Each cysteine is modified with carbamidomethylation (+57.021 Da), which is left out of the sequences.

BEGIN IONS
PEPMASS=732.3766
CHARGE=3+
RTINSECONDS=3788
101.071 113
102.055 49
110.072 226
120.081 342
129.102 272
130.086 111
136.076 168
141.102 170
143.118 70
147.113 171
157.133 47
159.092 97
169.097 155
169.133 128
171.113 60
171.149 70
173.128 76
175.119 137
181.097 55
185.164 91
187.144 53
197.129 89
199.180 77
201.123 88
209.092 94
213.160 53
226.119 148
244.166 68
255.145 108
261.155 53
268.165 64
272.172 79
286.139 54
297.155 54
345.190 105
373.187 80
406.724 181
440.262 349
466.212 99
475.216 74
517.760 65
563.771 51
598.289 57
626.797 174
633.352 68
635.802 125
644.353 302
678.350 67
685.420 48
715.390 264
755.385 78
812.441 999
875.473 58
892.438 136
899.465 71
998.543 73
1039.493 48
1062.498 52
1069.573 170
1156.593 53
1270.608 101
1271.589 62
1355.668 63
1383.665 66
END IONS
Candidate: [Gln->pyro-Glu]-QPIPAQHHFSSGIPAGFPAPR (very high, 99%)
Elemental formula: C102H147N29O26; Monoisotopic mass: 2194.1072 Da; Precursor error: +0.3 ppm; Matched intensity: 65%; Bond coverage: 12 of 20; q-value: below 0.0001; From protein: Tyrosine-protein phosphatase non-receptor type 23 (PTPN23, Q9H3S7); Residues: 930-950; Species: Homo sapiens; Neutral mass: 2194.108 Da
Peak annotations: 101.071 -> immonium Q; 110.072 -> immonium H; 120.081 -> immonium F; 141.102 -> int(PA-CO); 143.118 -> int(GI-CO); 169.097 -> int(PA); 171.113 -> int(GI); 175.119 -> y1; 181.097 -> a2; 209.092 -> b2; 226.119 -> int(PAG); 255.145 -> y2-NH3; 268.165 -> int(GIP); 272.172 -> y2; 297.155 -> int(PAQ); 373.187 -> int(PAGF); 406.724 -> y8++; 440.262 -> y4; 563.771 -> b10++; 598.289 -> b11-H2O++; 626.797 -> b12-H2O++; 635.802 -> b12++; 644.353 -> y6; 715.390 -> y7; 755.385 -> b7; 812.441 -> y8; 892.438 -> b8; 1069.573 -> y11; 1156.593 -> y12; 1270.608 -> b12; 1383.665 -> b13

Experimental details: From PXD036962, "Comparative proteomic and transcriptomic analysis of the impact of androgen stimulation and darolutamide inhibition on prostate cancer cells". Material from Homo sapiens was analysed. Recorded for this sample: strain: VCaP; material: prostate cancer cell line. Digest: trypsin. Setup: Q Exactive Plus, HCD.